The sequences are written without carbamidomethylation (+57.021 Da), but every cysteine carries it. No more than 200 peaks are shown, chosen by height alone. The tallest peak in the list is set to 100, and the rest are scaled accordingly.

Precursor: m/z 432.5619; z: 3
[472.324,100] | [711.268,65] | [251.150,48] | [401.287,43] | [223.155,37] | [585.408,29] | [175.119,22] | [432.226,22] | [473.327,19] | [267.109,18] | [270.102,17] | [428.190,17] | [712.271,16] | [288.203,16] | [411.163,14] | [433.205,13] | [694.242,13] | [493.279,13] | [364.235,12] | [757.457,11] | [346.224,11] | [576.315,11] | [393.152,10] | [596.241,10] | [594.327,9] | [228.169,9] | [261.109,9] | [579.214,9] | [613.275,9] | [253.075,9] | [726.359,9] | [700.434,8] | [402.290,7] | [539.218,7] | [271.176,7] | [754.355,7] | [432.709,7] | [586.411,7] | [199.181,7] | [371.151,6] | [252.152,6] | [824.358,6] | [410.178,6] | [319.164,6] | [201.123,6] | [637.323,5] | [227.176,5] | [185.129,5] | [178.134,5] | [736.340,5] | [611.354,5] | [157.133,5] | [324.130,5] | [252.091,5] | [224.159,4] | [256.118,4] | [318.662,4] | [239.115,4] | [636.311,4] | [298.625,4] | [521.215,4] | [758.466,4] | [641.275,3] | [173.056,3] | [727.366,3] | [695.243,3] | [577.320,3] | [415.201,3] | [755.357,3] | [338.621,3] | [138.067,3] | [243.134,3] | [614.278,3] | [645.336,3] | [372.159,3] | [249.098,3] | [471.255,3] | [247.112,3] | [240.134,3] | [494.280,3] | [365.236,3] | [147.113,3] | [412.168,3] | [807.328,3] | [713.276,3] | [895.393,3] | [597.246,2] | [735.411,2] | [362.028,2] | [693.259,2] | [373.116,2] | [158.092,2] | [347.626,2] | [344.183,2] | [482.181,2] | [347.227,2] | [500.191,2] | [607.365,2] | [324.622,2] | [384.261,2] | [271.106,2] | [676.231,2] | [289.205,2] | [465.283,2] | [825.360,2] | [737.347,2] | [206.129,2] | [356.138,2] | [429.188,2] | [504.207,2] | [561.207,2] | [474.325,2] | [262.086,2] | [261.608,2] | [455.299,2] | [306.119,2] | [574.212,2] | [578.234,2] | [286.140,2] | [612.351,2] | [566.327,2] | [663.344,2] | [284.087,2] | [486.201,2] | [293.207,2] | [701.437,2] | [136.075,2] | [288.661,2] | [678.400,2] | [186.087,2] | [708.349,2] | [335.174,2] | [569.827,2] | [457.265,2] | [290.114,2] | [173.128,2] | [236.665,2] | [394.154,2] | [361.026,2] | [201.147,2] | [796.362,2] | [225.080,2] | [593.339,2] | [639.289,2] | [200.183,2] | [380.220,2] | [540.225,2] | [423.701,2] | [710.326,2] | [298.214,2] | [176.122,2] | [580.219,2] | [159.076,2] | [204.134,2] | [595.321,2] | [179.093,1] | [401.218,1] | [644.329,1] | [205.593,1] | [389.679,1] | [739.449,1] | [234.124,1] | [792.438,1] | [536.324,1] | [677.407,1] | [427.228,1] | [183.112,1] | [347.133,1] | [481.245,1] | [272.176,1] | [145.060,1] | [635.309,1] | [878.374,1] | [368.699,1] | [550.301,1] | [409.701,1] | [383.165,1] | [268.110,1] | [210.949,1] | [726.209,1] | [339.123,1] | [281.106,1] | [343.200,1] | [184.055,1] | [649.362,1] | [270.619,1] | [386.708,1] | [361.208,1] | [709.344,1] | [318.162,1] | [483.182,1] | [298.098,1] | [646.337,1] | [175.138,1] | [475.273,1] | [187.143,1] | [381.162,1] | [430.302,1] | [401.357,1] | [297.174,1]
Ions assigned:
| m/z | ion |
|---|---|
| 175.119 | y1 |
| 288.203 | y2 |
| 401.287 | y3 |
| 201.147 | y3++ |
| 472.324 | y4 |
| 236.665 | y4++ |
| 585.408 | y5 |
| 293.207 | y5++ |
| 700.434 | y6 |
| 757.457 | y7 |
| 267.109 | b2 |
| 324.130 | b3 |
| 411.163 | b4 |
| 539.218 | b5 |
| 596.241 | b6 |
| 298.625 | b6++ |
| 711.268 | b7 |
| 356.138 | b7++ |
| 824.358 | b8 |
| 895.393 | b9 |
| 158.092 | y1-NH3 |
| 271.176 | y2-NH3 |
| 384.261 | y3-NH3 |
| 455.299 | y4-NH3 |
| 739.449 | y7-H2O |
| 249.098 | b2-H2O |
| 306.119 | b3-H2O |
| 393.152 | b4-H2O |
| 521.215 | b5-H2O |
| 261.109 | b5-H2O++ |
| 578.234 | b6-H2O |
| 579.214 | b6-NH3 |
| 290.114 | b6-NH3++ |
| 693.259 | b7-H2O |
| 694.242 | b7-NH3 |
| 347.133 | b7-H2O++ |
| 347.626 | b7-NH3++ |
| 807.328 | b8-NH3 |
| 239.115 | a2 |
| 383.165 | a4 |
| 796.362 | a8 |
| 145.060 | int. GS |
| 157.133 | int. IA-CO |
| 173.056 | int. GD |
| 185.129 | int. IA |
| 186.087 | int. QG |
| 199.181 | int. LL-CO |
| 227.176 | int. LL |
| 286.140 | int. GDI |
| 298.214 | int. IAL |
| 176.122 | y1 iso1 |
| 200.183 | int. LL-CO iso1 |
| 261.608 | b5-H2O++ iso1 |
| 268.110 | b2 iso1 |
| 289.205 | y2 iso1 |
| 394.154 | b4-H2O iso1 |
| 402.290 | y3 iso1 |
| 412.168 | b4 iso1 |
| 473.327 | y4 iso1 |
| 540.225 | b5 iso1 |
| 580.219 | b6-NH3 iso1 |
| 586.411 | y5 iso1 |
| 597.246 | b6 iso1 |
| 695.243 | b7-NH3 iso1 |
| 701.437 | y6 iso1 |
| 712.271 | b7 iso1 |
| 713.276 | b7 iso2 |
| 758.466 | y7 iso1 |
| 825.360 | b8 iso1 |
Peptide candidates:
  HEGSQGDIALLR (confidence 0.99)
Modified residues: none; Chemical formula: C54H90N18O19; Precursor error: +0.7 ppm; Share of listed intensity explained: 52%; Bond coverage: 10 of 11; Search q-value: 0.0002; Source protein: Serine protease 8 (PRSS8, F7BC37); Species: Equus caballus; Measured neutral mass: 1294.664 Da; Residues the ladder does not order: H1-E2

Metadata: The sample was sourced from Equus caballus. The sample: material: spermatozoa (semen pellet). Protease used: trypsin. Mass spectrometer Q Exactive HF, fragmentation HCD.